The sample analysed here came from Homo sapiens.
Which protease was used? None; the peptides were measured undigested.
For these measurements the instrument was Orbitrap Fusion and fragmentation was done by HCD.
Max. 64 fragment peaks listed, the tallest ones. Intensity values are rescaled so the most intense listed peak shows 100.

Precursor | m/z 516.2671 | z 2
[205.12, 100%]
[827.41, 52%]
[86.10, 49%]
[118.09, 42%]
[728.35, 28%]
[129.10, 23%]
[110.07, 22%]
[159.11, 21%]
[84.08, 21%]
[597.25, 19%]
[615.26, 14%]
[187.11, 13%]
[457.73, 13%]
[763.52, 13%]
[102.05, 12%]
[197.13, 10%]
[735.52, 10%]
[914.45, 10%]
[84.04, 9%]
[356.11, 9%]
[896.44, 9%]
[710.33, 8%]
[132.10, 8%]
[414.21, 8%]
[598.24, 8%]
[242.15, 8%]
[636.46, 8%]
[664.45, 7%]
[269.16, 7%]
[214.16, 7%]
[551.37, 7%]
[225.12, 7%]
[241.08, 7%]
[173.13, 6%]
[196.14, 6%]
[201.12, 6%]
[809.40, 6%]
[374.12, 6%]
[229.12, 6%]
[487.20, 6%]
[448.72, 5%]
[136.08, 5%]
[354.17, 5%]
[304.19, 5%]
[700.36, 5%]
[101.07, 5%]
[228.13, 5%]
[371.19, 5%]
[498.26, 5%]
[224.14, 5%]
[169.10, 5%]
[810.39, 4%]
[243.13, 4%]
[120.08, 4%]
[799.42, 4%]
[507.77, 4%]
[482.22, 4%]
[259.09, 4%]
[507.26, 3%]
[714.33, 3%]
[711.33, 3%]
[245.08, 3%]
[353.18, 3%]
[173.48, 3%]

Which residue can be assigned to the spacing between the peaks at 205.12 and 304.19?
With a residue mass of 99.07, valine (V) matches the gap of 99.07.

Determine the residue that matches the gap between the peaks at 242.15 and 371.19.
The match is glutamate (E): gap 129.04, residue mass 129.04.

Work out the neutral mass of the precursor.
From (m/z − 1.00728) × 2 we get 1030.520 Da.

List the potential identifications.
QLEEDIVSV (confidence 99%)

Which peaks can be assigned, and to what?
118.09: y1, 205.12: y2, 304.19: y3, 242.15: b2, 371.19: b3, 615.26: b5, 728.35: b6, 827.41: b7, 914.45: b8, 187.11: y2-H2O, 224.14: b2-H2O, 225.12: b2-NH3, 353.18: b3-H2O, 354.17: b3-NH3, 482.22: b4-H2O, 597.25: b5-H2O, 598.24: b5-NH3, 710.33: b6-H2O, 809.40: b7-H2O, 810.39: b7-NH3, 896.44: b8-H2O, 101.07: a1, 214.16: a2, 700.36: a6, 799.42: a7, 507.26: precursor-H2O(2+), 201.12: internal DI-CO, 229.12: internal DI, 241.08: internal EE-H2O, 243.13: internal LE, 245.08: internal ED, 259.09: internal EE, 356.11: internal EED-H2O, 374.12: internal EED, 487.20: internal LEED, 84.04: immonium E-H2O, 86.10: immonium L/I, 102.05: immonium E, 507.77: precursor-H2O(2+) 13C